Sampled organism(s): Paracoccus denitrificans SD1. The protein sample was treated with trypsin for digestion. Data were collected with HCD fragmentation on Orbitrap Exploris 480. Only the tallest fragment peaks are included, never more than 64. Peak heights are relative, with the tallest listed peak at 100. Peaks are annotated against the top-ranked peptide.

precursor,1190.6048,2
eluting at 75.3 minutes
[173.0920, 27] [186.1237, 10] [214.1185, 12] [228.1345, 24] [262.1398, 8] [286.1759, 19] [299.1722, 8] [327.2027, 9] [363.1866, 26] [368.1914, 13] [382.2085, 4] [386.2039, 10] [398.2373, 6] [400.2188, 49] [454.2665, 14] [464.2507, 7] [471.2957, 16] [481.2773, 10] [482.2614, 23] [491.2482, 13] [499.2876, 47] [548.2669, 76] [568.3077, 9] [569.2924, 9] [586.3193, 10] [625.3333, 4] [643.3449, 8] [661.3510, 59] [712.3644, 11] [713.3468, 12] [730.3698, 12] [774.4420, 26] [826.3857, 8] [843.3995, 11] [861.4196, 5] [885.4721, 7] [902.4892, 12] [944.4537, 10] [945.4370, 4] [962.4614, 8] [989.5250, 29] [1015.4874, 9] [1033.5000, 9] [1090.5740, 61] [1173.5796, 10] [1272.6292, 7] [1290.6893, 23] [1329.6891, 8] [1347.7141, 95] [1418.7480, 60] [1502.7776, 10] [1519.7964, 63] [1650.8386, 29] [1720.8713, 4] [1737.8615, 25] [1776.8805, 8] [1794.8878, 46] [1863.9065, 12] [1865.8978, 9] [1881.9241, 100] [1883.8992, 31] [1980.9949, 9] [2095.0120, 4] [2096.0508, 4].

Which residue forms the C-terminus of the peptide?
Lysine, symbol K.

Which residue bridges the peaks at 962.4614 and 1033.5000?
The distance between the peaks is 71.0386, which fits the residue mass of alanine (A), 71.0371.

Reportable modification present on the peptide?
No, nothing to report.

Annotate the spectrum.
262.14 y2 +DK, 363.19 y3 +T, 491.25 y4 +Q, 548.27 y5 +G, 661.35 y6 +L, 774.44 y7 +I, 902.49 y8 +Q, 989.53 y9 +S, 1090.57 y10 +T, 1290.69 y12 +TV, 1347.71 y13 +G, 1418.75 y14 +A, 1519.80 y15 +T, 1650.84 y16 +M, 1737.86 y17 +S, 1794.89 y18 +G, 1881.92 y19 +S, 1980.99 y20 +V, 173.09 b2 +TA, 286.18 b3 +L, 400.22 b4 +N, 499.29 b5 +V, 586.32 b6 +S, 643.34 b7 +G, 730.37 b8 +S, 861.42 b9 +M, 962.46 b10 +T, 1033.50 b11 +A, 885.47 y8-NH3, 1329.69 y13-H2O, 1502.78 y15-NH3, 1776.88 y18-H2O, 1863.91 y19-H2O, 382.21 b4-H2O, 481.28 b5-H2O, 482.26 b5-NH3, 568.31 b6-H2O, 569.29 b6-NH3, 625.33 b7-H2O, 712.36 b8-H2O, 713.35 b8-NH3, 843.40 b9-H2O, 944.45 b10-H2O, 945.44 b10-NH3, 1015.49 b11-H2O, 1272.63 b14-H2O, 471.30 a5, 186.12 internal NV-CO, 214.12 internal NV, 228.13 internal LN, 299.17 internal ALN, 327.20 internal LNV, 398.24 internal ALNV

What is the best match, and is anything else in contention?
TALNVSGSMTAGTVTSQILGQTDK
How sure: 99%
Other possibilities: none found

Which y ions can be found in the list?
y2, y3, y4, y5, y6, y7, y8, y9, y10, y12, y13, y14, y15, y16, y17, y18, y19 and y20.

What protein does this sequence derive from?
Sodium:dicarboxylate symporter (Pden_4249, A1B9W9), residues 425 to 448.

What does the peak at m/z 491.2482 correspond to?
m/z 491.2482 is y4: the last 4 residues (QTDK), charge 1+.

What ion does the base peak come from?
The signal at m/z 1881.9241 is annotated y19: the last 19 residues (SGSMTAGTVTSQILGQTDK), charge 1+.